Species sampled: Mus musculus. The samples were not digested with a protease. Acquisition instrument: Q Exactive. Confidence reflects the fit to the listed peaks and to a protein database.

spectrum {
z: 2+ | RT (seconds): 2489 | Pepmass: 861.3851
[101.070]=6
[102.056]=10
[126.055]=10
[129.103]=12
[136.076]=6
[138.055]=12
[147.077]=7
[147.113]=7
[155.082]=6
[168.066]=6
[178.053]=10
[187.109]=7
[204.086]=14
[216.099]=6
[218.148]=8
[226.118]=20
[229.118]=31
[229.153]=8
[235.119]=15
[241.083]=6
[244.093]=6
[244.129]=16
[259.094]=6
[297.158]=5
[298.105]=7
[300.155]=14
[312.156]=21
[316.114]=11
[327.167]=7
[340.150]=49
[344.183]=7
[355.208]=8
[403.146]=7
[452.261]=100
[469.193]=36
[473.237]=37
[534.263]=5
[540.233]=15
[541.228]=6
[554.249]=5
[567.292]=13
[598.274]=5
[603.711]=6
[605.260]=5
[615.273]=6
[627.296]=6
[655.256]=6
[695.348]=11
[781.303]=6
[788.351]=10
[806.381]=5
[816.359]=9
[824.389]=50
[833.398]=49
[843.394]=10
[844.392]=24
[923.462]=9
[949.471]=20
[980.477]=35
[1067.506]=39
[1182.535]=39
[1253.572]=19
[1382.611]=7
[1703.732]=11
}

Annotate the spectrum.
147.113 [y1], 218.148 [y2], 355.208 [y3], 452.261 [y4], 567.292 [y5], 695.348 [y6], 824.389 [y7], 923.462 [y8], 980.477 [y9], 1067.506 [y10], 534.263 [y10++], 1182.535 [y11], 1253.572 [y12], 627.296 [y12++], 1382.611 [y13], 241.083 [b2], 340.150 [b3], 469.193 [b4], 540.233 [b5], 655.256 [b6], 129.103 [y1-H2O], 806.381 [y7-H2O], 781.303 [b8-H2O], 312.156 [a3], 216.099 [internal QD-CO], 226.118 [internal SGV-H2O], 229.118 [internal EV], 235.119 [internal PH], 244.093 [internal QD], 244.129 [internal SGV], 298.105 [internal EAD-H2O], 300.155 [internal VEA], 316.114 [internal EAD], 403.146 [internal EADS], 101.070 [Q immonium], 102.056 [E immonium]

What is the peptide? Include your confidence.
[-17.0265]-QEVEADSGVEQDPHAK [confident, 99%]

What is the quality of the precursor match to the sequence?
Expected m/z 861.3843; deviation +0.9 ppm.

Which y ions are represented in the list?
y1, y2, y3, y4, y5, y6, y7, y8, y9, y10, y11, y12 and y13.